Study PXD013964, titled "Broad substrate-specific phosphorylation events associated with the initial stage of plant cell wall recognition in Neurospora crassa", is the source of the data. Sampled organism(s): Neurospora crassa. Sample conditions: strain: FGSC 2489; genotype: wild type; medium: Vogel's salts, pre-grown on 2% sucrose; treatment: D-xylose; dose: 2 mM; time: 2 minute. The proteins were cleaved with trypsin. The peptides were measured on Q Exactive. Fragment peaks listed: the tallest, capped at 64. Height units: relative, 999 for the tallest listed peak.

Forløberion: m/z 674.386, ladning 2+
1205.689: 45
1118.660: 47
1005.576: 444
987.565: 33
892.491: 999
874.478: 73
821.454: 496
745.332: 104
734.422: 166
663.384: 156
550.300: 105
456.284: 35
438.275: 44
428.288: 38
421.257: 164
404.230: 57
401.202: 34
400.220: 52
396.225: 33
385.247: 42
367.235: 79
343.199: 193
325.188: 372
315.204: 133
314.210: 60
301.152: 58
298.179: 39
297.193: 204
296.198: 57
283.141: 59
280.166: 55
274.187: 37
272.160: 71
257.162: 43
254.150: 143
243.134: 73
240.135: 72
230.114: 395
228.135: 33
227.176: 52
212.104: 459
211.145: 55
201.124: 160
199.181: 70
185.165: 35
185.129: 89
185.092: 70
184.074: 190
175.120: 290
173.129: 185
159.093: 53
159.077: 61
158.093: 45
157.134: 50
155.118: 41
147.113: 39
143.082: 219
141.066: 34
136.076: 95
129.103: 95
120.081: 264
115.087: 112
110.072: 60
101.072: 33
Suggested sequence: AASLIASALEFVR - 99%
Theoretical neutral mass: 1346.7558 Da; Intensity explained: 81%; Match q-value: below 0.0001; From protein: Carnitine acetyl transferase (NCU01611, Q1K558); Location: 122-134; Species: Neurospora crassa
Annotated peaks: {"a2": 115.09, "imm(F)": 120.08, "internal AS-H2O": 141.07, "b2": 143.08, "internal IA-CO": 157.13, "y1-NH3": 158.09, "internal AS": 159.08, "internal SL-CO": 173.13, "y1": 175.12, "internal IA": 185.13, "internal LI-CO": 199.18, "internal SL": 201.12, "b3-H2O": 212.10, "internal LI": 227.18, "b3": 230.11, "internal LE": 243.13, "internal ASL-H2O": 254.15, "y2-NH3": 257.16, "internal ASL": 272.16, "y2": 274.19, "internal SLI-H2O": 296.20, "internal SLI": 314.21, "a4": 315.20, "b4-H2O": 325.19, "b4": 343.20, "internal ASLI": 385.25, "internal SALE": 401.20, "y3-NH3": 404.23, "y3": 421.26, "a5": 428.29, "b5-H2O": 438.28, "b5": 456.28, "y4": 550.30, "y5": 663.38, "y6": 734.42, "y7": 821.45, "y8-H2O": 874.48, "y8": 892.49, "y9-H2O": 987.57, "y9": 1005.58, "y10": 1118.66, "y11": 1205.69}